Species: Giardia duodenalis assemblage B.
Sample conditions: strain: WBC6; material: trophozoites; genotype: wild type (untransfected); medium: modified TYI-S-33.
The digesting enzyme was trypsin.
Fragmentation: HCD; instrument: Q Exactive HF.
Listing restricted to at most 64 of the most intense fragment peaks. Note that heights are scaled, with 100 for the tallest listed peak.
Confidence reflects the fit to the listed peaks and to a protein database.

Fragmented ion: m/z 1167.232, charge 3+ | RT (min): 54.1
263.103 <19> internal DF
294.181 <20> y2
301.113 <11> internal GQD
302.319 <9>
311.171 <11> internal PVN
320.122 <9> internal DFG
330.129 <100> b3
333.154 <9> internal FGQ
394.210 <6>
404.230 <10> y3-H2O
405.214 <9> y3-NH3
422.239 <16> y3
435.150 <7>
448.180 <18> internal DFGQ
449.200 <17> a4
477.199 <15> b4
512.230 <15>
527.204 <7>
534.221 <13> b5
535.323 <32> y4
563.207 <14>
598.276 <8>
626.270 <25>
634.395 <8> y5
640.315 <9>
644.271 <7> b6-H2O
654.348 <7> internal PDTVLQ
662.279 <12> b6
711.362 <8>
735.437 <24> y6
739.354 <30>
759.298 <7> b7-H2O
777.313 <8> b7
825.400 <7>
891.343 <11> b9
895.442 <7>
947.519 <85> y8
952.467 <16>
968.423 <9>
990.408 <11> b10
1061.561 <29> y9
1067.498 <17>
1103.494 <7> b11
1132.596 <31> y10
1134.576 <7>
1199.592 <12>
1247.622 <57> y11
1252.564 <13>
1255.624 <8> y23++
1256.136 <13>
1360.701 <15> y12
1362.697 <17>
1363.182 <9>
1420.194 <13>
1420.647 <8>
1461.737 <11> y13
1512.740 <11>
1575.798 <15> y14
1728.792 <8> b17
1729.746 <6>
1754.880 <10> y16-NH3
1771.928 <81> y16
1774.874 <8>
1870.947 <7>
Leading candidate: DVDFGQDGGVLNGSMHVPVNTIDANPDTVLQFK (0.99)
Molecular formula: C152H235N41O52S; Backbone bonds with an ion: 21 of 32; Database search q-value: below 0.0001; Precursor neutral mass: 3498.674 Da; Residues whose order the peaks leave open: D1-D3, N12-V17, P18-V19, P26-D27, F32-K33